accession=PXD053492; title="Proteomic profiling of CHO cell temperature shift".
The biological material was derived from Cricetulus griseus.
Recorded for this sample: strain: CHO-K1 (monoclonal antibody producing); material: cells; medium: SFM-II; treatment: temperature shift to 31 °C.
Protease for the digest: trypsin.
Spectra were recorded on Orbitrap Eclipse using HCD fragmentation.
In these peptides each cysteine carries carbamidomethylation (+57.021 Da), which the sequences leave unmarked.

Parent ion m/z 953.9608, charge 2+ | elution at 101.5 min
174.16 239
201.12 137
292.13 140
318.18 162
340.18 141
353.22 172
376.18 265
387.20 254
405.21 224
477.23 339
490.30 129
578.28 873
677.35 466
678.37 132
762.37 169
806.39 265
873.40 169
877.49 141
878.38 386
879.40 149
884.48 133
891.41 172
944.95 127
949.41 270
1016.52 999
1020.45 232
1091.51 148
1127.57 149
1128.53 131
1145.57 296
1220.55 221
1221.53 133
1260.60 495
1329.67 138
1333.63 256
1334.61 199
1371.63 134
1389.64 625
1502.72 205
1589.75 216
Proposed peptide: LGFSLEDEPLEVTTKDN, 99%
Modifications: none | Precursor mass error: -7.2 ppm | Intensity explained: 69% | Backbone bonds with an ion: 11 of 16 | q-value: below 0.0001 | Organism: Cricetulus griseus | Measured neutral mass: 1905.907 Da
Labelled peaks:
| m/z | ion |
|---|---|
| 201.12 | internal SL |
| 292.13 | internal GFS |
| 318.18 | b3 |
| 340.18 | internal EPL |
| 376.18 | y3 |
| 387.20 | b4-H2O |
| 405.21 | b4 |
| 477.23 | y4 |
| 578.28 | y5 |
| 677.35 | y6 |
| 762.37 | b7 |
| 806.39 | y7 |
| 873.40 | b8-H2O |
| 891.41 | b8 |
| 1016.52 | y9 |
| 1128.53 | y10-NH3 |
| 1145.57 | y10 |
| 1260.60 | y11 |
| 1329.67 | b12 |
| 1371.63 | y12-H2O |
| 1389.64 | y12 |
| 1502.72 | y13 |
| 1589.75 | y14 |